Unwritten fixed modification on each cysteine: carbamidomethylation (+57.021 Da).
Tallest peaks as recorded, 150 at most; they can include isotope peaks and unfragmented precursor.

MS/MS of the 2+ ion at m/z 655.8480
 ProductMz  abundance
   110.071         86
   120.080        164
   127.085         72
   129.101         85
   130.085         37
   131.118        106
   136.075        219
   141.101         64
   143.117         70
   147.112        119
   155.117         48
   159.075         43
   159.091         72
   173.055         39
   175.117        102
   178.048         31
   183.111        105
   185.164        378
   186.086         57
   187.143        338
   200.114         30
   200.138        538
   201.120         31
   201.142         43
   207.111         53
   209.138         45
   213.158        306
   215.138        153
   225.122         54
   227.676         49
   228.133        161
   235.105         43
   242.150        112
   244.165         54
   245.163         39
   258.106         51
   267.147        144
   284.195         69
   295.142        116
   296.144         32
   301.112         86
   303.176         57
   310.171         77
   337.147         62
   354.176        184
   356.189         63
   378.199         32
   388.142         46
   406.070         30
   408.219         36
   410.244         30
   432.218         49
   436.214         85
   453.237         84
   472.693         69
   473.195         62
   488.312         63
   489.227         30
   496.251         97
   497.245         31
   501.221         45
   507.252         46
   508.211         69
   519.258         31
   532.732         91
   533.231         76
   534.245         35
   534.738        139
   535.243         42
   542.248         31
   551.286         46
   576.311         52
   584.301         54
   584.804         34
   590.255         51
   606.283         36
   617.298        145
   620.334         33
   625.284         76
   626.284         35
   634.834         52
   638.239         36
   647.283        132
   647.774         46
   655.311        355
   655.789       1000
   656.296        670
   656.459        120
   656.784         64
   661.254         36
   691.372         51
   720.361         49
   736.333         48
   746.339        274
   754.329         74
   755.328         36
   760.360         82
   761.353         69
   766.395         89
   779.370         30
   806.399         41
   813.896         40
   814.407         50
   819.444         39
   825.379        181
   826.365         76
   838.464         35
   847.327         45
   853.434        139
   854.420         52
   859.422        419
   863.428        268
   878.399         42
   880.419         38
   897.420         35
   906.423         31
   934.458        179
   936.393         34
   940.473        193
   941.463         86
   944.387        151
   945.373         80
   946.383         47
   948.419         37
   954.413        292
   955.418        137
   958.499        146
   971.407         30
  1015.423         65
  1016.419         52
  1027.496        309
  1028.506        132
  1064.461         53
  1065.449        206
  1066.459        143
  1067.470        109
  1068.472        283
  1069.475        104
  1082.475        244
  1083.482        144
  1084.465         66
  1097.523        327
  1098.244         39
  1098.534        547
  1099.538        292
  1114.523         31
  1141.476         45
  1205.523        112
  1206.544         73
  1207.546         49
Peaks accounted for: Imm-Y 136.075; y1 175.117; a2 185.164; b2 213.158; b3 284.195; y4 488.312; y6 766.395; y7 853.434; y8 940.473; y9 1027.496; y9 13C 1028.506; y10 1098.534; y10 13C 1099.538
Assignment: VLASSSYDLTVR (0.99)
Mods: none; Formula: C57H95N15O20; Precursor mass error: -4.8 ppm; Bonds covered: 7 of 11; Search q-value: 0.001; Protein: Coronin-7 (CORO7, P57737); Measured neutral mass: 1309.681 Da

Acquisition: Organism(s): Homo sapiens. Conditions of this sample: material: colon biopsy tissue; clinical group: severe ulcerative colitis; treatment: none (no infliximab history). Protease used: trypsin. How were the spectra acquired? On Orbitrap Exploris 480, using HCD.